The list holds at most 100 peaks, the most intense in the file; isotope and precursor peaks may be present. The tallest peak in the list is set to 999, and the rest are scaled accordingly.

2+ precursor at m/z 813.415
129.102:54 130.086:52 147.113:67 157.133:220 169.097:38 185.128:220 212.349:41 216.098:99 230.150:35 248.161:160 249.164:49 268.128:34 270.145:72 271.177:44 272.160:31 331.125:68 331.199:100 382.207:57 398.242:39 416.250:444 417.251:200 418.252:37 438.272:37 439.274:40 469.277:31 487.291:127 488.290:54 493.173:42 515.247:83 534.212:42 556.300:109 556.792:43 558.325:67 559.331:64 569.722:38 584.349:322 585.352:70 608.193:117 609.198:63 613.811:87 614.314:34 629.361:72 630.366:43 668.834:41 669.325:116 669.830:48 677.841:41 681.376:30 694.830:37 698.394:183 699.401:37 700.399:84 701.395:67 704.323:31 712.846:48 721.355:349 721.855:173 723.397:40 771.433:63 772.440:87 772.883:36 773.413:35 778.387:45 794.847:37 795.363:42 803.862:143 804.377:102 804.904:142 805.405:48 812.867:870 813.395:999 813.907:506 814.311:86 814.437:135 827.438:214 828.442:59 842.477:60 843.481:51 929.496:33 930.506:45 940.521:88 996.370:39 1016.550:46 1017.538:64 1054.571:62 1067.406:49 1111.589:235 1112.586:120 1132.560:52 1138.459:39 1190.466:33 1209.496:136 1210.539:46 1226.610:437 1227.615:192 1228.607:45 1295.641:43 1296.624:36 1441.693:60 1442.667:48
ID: ALSQN(+0.98)GNIENPRPSK
Estimated probability: 99%
Explained intensity: 43% | Backbone bonds with an ion: 12 of 14 | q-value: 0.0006 | Taxon: Arabidopsis thaliana | Neutral mass: 1624.815 Da
Fragment matches:
147.11 → y1+
331.20 → y3+
487.29 → y4+
584.35 → y5+
698.39 → y6+
827.44 → y7+
940.52 → y8+
1054.57 → y9+
1111.59 → y10+
556.30 → y10++
1226.61 → y11+
613.81 → y11++
677.84 → y12++
1441.69 → y13+
721.36 → y13++
185.13 → b2+
272.16 → b3+
515.25 → b5+
1295.64 → b12+
129.10 → y1-H2O+
130.09 → y1-NH3+
681.38 → y6-NH3+
668.83 → y12-H2O++
669.33 → y12-NH3++
712.85 → y13-NH3++
382.21 → b4-H2O+
157.13 → a2+
804.90 → precursor-NH3++
216.10 → internal SQ
331.13 → internal SQN(+0.98)
488.29 → y4+ M+1
585.35 → y5+ M+1
614.31 → y11++ M+1
669.83 → y12-NH3++ M+1
699.40 → y6+ M+1
721.86 → y13++ M+1
805.41 → precursor-NH3++ M+1
828.44 → y7+ M+1
1112.59 → y10+ M+1
1227.62 → y11+ M+1

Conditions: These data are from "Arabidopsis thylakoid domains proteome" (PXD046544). Sample from Arabidopsis thaliana. Proteins were subjected to digestion with trypsin. Instrument used: Q Exactive. Fragmentation used: HCD.